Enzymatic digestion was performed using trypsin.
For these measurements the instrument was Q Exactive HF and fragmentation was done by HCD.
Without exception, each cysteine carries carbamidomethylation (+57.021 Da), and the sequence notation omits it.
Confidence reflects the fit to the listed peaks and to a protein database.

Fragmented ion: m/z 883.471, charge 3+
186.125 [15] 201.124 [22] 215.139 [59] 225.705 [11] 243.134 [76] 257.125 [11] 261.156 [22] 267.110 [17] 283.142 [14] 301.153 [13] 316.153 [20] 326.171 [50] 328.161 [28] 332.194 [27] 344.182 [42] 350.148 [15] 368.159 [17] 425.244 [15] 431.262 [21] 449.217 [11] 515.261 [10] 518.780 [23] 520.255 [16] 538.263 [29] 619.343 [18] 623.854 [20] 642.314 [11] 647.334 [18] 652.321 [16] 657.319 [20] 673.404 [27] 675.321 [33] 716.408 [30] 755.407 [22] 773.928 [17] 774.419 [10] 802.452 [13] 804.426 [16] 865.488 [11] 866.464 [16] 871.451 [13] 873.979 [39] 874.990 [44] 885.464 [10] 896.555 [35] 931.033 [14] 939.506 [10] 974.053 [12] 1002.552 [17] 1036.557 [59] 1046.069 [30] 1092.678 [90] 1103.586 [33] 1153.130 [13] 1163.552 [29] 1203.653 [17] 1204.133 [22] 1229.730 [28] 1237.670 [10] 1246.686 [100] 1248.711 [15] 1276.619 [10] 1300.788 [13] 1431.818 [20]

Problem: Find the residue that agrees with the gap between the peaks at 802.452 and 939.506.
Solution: The two peaks differ by 137.054; this matches histidine (H), residue mass 137.059.

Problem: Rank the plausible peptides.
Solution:
* LETVDSGSISIDGKPLPHEGKELAR (99%)

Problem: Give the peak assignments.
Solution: 673.40 = y6, 802.45 = y7, 939.51 = y8, 1036.56 = y9, 518.78 = y9²⁺, 1246.69 = y11, 623.85 = y11²⁺, 1431.82 = y13, 716.41 = y13²⁺, 773.93 = y14²⁺, 873.98 = y16²⁺, 974.05 = y18²⁺, 1002.55 = y19²⁺, 1046.07 = y20²⁺, 1103.59 = y21²⁺, 1153.13 = y22²⁺, 1203.65 = y23²⁺, 243.13 = b2, 344.18 = b3, 1237.67 = b24²⁺, 326.17 = b3-H2O, 425.24 = b4-H2O, 215.14 = a2, 186.13 = internal-GK, 201.12 = internal-TV, 267.11 = internal-HE, 301.15 = internal-DGK, 316.15 = internal-TVD

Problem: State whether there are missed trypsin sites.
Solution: It contains 1, located after K21.